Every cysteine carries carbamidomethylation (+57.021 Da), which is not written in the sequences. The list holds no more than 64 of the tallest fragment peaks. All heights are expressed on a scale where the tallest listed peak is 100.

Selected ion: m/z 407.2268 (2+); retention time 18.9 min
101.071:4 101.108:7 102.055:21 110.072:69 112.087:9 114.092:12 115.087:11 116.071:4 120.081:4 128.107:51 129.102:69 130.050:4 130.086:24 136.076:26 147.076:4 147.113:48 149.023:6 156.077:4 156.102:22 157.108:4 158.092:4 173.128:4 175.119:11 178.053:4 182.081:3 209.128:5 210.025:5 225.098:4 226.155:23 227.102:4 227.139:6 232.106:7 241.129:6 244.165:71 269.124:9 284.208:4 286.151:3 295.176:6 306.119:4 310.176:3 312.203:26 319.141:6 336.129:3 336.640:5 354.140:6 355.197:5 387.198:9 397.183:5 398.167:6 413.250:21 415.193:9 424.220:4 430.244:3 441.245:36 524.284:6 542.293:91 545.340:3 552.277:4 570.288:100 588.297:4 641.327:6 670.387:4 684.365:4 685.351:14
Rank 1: KPEQSPK
Confidence in the match: 0.98
Modifications: none | Elemental formula: C35H60N10O12 | Calculated mass: 812.4392 Da | Mass error: -0.2 ppm | Explained intensity: 55% | Neutral mass: 812.439 Da | Stretches of unproven order: Q4-S5
Ions assigned:
ion	m/z
imm Q	101.071
a(1)+	101.108
imm E	102.055
y(1)-H2O+	129.102
y(1)-NH3+	130.086
y(1)+	147.113
b(2)-NH3+	209.128
b(2)+	226.155
y(2)-NH3+	227.139
y(2)+	244.165
b(3)+	355.197
y(4)-H2O+	441.245
a(5)+	542.293
b(5)-H2O+	552.277
b(5)+	570.288
y(5)+	588.297
y(6)+	685.351

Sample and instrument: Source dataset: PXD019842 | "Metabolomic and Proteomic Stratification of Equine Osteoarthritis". The sample comes from Equus caballus. Recorded for this sample: material: synovial fluid; extract: ProteoMiner depleted. Protease: trypsin. Instrument: Q Exactive.